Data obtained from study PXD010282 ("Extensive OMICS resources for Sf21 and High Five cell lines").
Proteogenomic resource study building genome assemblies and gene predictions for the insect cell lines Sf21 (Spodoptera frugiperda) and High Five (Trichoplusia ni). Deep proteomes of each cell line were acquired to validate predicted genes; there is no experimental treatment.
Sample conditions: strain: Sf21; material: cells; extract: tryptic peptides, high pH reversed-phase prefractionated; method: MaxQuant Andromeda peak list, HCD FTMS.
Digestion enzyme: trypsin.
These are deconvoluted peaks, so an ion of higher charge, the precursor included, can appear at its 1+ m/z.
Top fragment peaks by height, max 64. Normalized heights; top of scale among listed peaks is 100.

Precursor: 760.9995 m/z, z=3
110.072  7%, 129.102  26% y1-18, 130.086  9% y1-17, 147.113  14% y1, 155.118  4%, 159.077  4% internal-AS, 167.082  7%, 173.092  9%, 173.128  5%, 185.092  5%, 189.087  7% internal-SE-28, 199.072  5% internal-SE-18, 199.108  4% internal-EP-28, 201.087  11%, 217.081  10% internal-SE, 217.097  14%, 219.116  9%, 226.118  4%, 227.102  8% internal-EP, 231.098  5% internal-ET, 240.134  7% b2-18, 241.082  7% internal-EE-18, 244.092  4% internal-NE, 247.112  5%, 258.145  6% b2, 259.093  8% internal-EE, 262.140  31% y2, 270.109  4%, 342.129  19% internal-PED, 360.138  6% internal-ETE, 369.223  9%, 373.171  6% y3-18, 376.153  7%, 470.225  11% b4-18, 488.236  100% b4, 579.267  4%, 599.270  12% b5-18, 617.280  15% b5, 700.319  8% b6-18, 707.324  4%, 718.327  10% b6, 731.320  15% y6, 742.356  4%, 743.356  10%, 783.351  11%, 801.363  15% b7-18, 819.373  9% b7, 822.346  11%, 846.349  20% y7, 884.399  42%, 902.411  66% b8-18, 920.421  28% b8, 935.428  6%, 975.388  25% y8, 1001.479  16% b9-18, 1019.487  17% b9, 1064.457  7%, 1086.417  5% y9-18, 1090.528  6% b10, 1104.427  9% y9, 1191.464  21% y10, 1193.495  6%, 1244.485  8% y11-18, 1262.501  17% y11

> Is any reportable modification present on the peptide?
Modifications to report: none.

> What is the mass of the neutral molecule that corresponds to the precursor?
Take the m/z, subtract 1.00728, multiply what remains by 3, and you get 2279.977 Da.

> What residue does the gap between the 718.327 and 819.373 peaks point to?
They sit 101.046 apart, and that matches threonine (T) (residue mass 101.048).

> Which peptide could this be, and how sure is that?
KETEETTTVASEEDNEPEDK, probability 99%

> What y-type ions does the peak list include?
y1, y2, y6, y7, y8, y9, y10 and y11.

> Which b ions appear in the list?
b2, b4, b5, b6, b7, b8, b9 and b10.

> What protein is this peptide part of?
Synaptic plasticity regulator PANTS (LOC118266817, A0A9R0D0Q3, Spodoptera frugiperda), residues 10 to 29.